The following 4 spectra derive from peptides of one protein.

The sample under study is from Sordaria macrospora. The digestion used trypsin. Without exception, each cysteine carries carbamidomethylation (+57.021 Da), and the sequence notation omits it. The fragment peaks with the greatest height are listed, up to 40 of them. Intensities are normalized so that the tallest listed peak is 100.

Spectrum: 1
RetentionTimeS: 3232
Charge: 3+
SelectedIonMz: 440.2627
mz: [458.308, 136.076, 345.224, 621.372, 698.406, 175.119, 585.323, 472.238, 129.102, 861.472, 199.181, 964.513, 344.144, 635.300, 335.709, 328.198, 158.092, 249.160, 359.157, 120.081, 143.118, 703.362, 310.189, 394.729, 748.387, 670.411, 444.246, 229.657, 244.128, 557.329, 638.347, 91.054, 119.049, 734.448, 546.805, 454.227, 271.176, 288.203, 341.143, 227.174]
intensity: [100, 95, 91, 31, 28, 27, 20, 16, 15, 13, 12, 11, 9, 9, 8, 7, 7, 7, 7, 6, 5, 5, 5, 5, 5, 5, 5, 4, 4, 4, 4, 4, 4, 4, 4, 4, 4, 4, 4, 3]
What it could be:
1. LLKDDLYLGLR, probability 99%
Matched peaks:
* 136.076 = imm. Y
* 158.092 = y1-NH3+
* 175.119 = y1+
* 199.181 = a2+
* 227.174 = b2+
* 229.657 = y4++
* 244.128 = int KD
* 271.176 = y2-NH3+
* 288.203 = y2+
* 328.198 = y3-NH3+
* 344.144 = int DDL
* 345.224 = y3+
* 359.157 = int KDD
* 458.308 = y4+
* 472.238 = int LKDD
* 546.805 = y9++
* 557.329 = a5+
* 585.323 = b5+
* 621.372 = y5+
* 670.411 = a6+
* 698.406 = b6+
* 734.448 = y6+
* 861.472 = b7+
* 964.513 = y8+

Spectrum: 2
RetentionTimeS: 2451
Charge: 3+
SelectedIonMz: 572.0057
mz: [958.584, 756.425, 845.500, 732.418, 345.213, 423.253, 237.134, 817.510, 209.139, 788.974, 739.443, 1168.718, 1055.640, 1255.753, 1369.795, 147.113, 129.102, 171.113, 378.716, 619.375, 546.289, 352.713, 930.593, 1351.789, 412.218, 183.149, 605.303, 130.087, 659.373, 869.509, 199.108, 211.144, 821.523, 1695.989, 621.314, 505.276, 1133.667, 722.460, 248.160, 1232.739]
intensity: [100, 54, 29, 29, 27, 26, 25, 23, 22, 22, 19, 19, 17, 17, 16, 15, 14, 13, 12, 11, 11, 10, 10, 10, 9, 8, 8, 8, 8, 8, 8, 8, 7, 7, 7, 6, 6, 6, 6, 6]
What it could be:
1. HVERPIILPLSNPTK, probability 99%
Matched peaks:
* 129.102 = y1-H2O+
* 130.087 = y1-NH3+
* 147.113 = y1+
* 171.113 = int PT-CO
* 183.149 = int PI-CO
* 199.108 = int PT
* 209.139 = a2+
* 211.144 = int PI
* 237.134 = b2+
* 248.160 = y2+
* 345.213 = y3+
* 378.716 = y7++
* 412.218 = int PLSN
* 423.253 = b7++
* 546.289 = y5+
* 619.375 = b11-H2O++
* 659.373 = y6+
* 732.418 = b6+
* 739.443 = y13++
* 756.425 = y7+
* 788.974 = y14++
* 817.510 = a7+
* 845.500 = b7+
* 869.509 = y8+
* 930.593 = a8+
* 958.584 = b8+
* 1055.640 = b9+
* 1168.718 = b10+
* 1255.753 = b11+
* 1351.789 = b12-H2O+
* 1369.795 = b12+

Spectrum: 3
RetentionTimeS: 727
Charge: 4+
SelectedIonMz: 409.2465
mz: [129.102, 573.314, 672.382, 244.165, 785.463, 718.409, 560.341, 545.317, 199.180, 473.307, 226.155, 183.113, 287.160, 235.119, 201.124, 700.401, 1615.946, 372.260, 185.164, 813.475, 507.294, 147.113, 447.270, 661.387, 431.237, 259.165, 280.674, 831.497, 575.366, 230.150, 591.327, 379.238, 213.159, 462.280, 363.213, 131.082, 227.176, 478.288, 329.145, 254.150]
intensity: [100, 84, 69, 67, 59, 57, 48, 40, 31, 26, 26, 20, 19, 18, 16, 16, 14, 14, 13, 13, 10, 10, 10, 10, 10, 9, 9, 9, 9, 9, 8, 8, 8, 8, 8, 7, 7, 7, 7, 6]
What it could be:
1. EVKPHVLIGTSTKPK, probability 99%
Matched peaks:
* 129.102 = y1-H2O+
* 147.113 = y1+
* 185.164 = int VL-CO
* 199.180 = int LI-CO
* 201.124 = a2+
* 213.159 = int VL
* 226.155 = y2-H2O+
* 227.176 = int LI
* 230.150 = int TK
* 235.119 = int PH
* 244.165 = y2+
* 280.674 = y5++
* 287.160 = b5-H2O++
* 363.213 = int KPH
* 372.260 = y3+
* 447.270 = int PHVL
* 462.280 = int VKPH
* 473.307 = y4+
* 478.288 = b9-H2O++
* 560.341 = y5+
* 573.314 = b5-H2O+
* 591.327 = b5+
* 661.387 = y6+
* 672.382 = b6-H2O+
* 700.401 = y7-H2O+
* 718.409 = y7+
* 785.463 = b7-H2O+
* 813.475 = y8-H2O+
* 831.497 = y8+

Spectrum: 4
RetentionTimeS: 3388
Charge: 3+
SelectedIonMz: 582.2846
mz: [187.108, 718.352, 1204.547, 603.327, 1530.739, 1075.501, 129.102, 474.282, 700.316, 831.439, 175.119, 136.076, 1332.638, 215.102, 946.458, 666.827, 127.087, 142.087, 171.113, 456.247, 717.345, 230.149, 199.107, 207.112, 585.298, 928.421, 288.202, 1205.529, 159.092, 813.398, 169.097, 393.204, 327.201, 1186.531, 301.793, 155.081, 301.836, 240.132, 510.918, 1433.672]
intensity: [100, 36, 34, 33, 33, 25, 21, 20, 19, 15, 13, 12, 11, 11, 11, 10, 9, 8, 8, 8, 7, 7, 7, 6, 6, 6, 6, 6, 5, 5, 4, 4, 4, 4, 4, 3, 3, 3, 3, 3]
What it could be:
1. DVPTKEEDLDEWIR, probability 99%
Matched peaks:
* 159.092 = imm. W
* 171.113 = int PT-CO
* 175.119 = y1+
* 187.108 = a2+
* 199.107 = int PT
* 215.102 = b2+
* 230.149 = int TK
* 288.202 = y2+
* 327.201 = int PTK
* 456.247 = int PTKE
* 474.282 = y3+
* 510.918 = y12+++
* 603.327 = y4+
* 666.827 = y10++
* 700.316 = int PTKEED
* 717.345 = y11++
* 718.352 = y5+
* 831.439 = y6+
* 946.458 = y7+
* 1075.501 = y8+
* 1186.531 = y9-H2O+
* 1204.547 = y9+
* 1332.638 = y10+
* 1433.672 = y11+
* 1530.739 = y12+

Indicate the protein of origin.
Malic enzyme (SMACR_00563, A0A8S9A138).

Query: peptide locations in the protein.
LLKDDLYLGLR (223-233), EVKPHVLIGTSTKPK (395-409), HVERPIILPLSNPTK (422-436), DVPTKEEDLDEWIR (561-574).

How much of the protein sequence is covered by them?
55 of 611 residues (9%).